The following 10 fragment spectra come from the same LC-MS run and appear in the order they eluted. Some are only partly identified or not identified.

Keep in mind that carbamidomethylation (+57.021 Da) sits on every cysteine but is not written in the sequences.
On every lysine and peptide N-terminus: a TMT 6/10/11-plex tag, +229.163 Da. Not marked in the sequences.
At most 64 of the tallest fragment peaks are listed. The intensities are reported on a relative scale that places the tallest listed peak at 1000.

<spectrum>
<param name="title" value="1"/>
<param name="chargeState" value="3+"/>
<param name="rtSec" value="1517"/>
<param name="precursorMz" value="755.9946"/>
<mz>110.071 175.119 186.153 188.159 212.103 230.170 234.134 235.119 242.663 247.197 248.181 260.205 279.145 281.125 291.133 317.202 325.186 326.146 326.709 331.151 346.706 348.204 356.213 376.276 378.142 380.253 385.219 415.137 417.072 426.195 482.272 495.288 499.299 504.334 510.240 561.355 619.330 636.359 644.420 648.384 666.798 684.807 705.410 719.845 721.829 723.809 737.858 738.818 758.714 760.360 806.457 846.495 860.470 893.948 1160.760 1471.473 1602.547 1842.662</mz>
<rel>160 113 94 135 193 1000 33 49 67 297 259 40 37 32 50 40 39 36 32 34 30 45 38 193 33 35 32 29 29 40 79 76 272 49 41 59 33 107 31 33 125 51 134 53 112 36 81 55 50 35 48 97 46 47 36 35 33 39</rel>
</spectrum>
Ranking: no reliable match

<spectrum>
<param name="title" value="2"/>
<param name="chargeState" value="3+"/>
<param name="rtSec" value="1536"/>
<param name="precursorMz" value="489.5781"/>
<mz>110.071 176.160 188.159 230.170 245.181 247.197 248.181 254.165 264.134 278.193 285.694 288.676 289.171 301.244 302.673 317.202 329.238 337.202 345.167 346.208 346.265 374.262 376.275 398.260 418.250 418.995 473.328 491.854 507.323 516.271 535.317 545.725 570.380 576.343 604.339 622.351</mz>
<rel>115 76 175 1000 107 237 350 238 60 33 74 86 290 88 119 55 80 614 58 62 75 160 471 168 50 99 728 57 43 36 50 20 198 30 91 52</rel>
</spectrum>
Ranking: {"VS(ph)HS(ph)PPPK": "85%"}
Modifications: phosphorylation on S2 and phosphorylation on S4
Calculated mass: 1465.7137 Da
Protein's organism: Homo sapiens
Order taken from the database: S2-P5
Peaks accounted for: 376.275 (y1); 473.328 (y2); 570.380 (y3); 285.694 (y3(2+)); 329.238 (b1); 398.260 (b2-98); 535.317 (b3-98); 301.244 (a1); 110.071 (immonium H); 230.170 (cleaved tag)

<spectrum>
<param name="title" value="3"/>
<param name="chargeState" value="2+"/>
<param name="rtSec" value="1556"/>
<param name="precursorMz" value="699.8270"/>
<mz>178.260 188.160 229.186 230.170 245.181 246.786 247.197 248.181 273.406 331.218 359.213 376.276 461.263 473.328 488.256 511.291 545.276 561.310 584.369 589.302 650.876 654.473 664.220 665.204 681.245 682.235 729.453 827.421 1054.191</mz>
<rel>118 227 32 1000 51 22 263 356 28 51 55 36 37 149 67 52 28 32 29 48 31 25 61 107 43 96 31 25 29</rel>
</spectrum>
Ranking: no confident match

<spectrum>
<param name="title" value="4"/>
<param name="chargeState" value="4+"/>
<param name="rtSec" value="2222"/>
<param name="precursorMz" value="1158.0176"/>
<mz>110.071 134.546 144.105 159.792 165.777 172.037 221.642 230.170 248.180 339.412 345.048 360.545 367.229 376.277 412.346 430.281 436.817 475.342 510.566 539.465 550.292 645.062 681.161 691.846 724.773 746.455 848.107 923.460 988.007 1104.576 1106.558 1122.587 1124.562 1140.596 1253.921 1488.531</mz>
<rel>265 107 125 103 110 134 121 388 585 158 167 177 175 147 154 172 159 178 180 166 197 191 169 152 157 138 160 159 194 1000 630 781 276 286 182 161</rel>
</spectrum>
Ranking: unidentified

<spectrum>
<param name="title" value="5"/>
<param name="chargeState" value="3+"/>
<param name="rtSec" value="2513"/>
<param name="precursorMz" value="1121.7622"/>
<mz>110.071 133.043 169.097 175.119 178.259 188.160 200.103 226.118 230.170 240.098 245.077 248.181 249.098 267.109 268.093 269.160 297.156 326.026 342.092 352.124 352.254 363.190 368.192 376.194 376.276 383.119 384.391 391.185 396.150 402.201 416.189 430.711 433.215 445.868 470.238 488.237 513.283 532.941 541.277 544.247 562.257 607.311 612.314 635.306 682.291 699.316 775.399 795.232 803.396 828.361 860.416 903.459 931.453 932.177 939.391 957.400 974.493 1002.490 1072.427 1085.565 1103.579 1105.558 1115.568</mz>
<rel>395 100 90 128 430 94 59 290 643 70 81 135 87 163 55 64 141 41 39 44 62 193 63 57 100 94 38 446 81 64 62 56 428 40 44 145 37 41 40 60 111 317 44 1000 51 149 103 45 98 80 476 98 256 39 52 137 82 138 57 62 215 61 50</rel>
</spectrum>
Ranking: unassigned

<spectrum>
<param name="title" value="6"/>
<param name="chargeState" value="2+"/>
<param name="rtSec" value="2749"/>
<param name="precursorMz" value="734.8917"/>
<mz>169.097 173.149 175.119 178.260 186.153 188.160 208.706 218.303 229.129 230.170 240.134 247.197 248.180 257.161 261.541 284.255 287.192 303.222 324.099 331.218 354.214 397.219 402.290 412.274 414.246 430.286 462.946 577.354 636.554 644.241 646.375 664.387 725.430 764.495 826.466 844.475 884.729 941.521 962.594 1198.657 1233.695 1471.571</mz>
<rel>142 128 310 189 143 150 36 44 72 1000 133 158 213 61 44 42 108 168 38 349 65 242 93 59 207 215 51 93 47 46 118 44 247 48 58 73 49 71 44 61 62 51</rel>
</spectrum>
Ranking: {"TVFS(ph)PTLPAAR": "75%", "TVFSPT(ph)LPAAR": "20%"}
The peaks do not settle the modification site.
Protein's organism: Homo sapiens
Peaks accounted for (top candidate): 175.119 (y1); 414.246 (y4); 725.430 (y7); 331.218 (b1); 430.286 (b2); 577.354 (b3); 229.129 (y2-17); 397.219 (y4-17); 354.214 (y7-18(2+)); 941.521 (y9-98); 412.274 (b2-18); 646.375 (b4-98); 844.475 (b6-98); 303.222 (a1); 402.290 (a2); 169.097 (int. PA); 240.134 (int. PAA); 230.170 (cleaved tag)

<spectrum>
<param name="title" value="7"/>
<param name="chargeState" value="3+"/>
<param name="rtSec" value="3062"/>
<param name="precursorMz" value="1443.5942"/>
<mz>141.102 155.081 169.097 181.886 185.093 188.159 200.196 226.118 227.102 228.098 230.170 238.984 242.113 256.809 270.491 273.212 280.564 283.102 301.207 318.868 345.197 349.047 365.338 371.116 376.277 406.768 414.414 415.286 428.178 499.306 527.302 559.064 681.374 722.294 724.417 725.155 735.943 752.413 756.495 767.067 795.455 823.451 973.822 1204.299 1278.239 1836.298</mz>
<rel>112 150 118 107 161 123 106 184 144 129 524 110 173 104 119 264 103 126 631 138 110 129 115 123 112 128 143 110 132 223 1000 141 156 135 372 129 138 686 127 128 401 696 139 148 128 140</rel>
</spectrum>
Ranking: no reliable match

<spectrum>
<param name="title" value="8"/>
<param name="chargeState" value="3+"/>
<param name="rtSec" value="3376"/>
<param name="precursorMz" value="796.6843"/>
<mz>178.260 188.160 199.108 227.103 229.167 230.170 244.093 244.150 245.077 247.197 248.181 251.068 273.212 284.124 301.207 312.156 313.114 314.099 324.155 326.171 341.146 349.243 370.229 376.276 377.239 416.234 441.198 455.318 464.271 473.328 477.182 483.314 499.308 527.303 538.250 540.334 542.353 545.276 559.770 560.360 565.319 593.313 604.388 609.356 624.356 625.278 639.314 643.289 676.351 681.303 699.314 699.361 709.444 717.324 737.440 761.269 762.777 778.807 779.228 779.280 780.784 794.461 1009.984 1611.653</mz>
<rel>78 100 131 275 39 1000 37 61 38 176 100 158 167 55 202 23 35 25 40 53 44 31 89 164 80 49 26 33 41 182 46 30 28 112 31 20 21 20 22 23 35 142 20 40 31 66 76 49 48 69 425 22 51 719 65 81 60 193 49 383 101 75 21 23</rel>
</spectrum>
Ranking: unidentified

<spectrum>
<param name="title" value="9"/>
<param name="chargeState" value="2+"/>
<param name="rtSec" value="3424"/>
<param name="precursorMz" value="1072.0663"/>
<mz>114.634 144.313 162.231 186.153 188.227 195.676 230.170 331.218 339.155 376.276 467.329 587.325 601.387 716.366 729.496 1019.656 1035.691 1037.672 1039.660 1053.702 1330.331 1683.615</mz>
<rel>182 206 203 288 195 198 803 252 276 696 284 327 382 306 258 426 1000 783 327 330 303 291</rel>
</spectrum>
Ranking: no peptide assigned

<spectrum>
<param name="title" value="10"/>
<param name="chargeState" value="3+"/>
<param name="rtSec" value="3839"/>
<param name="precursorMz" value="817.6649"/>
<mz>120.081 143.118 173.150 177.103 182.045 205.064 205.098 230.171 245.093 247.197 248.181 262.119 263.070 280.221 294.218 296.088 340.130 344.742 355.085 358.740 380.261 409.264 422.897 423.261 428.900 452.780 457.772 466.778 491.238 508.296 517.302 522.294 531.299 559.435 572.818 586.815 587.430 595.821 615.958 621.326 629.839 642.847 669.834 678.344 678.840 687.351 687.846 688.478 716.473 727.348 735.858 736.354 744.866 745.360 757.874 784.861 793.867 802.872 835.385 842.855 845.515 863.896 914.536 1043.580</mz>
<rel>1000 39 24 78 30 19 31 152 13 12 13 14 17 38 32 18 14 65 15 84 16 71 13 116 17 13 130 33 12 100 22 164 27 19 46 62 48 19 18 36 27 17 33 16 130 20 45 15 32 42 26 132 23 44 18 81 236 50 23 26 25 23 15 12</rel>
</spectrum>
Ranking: unassigned

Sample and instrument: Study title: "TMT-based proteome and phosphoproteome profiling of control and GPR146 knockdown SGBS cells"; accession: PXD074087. Sample source (organism): Homo sapiens. Conditions of this sample: strain: SGBS; material: preadipocyte cells; extract: TiO2-enriched phosphopeptides; multiplexed conditions: control and GPR146 knockdown, 3 replicates each. Protease for the digest: trypsin. The peptide ions were fragmented by HCD; the mass spectrometer was Orbitrap Fusion Lumos.